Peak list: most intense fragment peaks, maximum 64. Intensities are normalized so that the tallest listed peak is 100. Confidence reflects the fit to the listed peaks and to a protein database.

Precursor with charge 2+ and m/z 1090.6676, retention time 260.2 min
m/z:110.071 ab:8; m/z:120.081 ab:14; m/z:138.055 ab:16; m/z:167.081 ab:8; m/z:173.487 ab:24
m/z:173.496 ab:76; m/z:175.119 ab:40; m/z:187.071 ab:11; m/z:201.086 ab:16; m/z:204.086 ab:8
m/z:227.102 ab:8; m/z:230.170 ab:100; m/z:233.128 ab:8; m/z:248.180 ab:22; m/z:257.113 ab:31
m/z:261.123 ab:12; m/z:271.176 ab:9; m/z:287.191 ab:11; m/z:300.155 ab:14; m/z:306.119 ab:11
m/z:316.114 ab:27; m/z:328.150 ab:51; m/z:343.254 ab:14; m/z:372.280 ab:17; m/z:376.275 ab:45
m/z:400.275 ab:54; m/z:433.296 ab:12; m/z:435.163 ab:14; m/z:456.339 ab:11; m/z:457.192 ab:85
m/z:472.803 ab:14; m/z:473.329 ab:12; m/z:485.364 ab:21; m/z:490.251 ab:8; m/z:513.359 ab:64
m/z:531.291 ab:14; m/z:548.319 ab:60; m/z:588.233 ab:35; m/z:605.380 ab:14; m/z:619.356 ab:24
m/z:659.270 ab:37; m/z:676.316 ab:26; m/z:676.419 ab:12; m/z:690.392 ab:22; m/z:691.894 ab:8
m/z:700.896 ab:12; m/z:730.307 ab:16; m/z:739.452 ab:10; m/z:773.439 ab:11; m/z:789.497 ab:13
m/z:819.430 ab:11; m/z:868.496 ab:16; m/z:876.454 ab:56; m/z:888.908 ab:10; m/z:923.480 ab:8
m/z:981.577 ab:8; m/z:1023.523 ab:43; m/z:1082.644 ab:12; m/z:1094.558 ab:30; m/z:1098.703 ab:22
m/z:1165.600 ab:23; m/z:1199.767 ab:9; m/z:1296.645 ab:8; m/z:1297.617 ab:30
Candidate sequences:
1. [+229.1629]-GLLPEELTPLVLATQK[+229.1629]	high
PTMs: a TMT 6/10/11-plex tag on the N-terminus and a TMT 6/10/11-plex tag on K16
Elemental formula: C95[13C]8H176N20[15N]2O28
Monoisotopic mass: 2179.3234 Da
Bonds covered: 11 of 15
Residues the ladder does not order: P4-E5, P9-V11, T14-Q15
Peak annotations: cleaved tag at 230.170, b3 at 513.359, b2 at 400.275, y1 at 376.275, y8 at 1098.703, a3 at 485.364, a2 at 372.280, b6 at 868.496, y3 at 605.380, y5 at 789.497, y4 at 676.419, b1 at 287.191, b5 at 739.452, y9 at 1199.767, b7 at 981.577

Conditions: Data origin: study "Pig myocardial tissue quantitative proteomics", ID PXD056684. The sample analysed here came from Sus scrofa domesticus. Sample conditions: strain: Large White; material: myocardial tissue. The proteins underwent trypsin digestion. The spectra come from Orbitrap Fusion, and fragmentation was by HCD.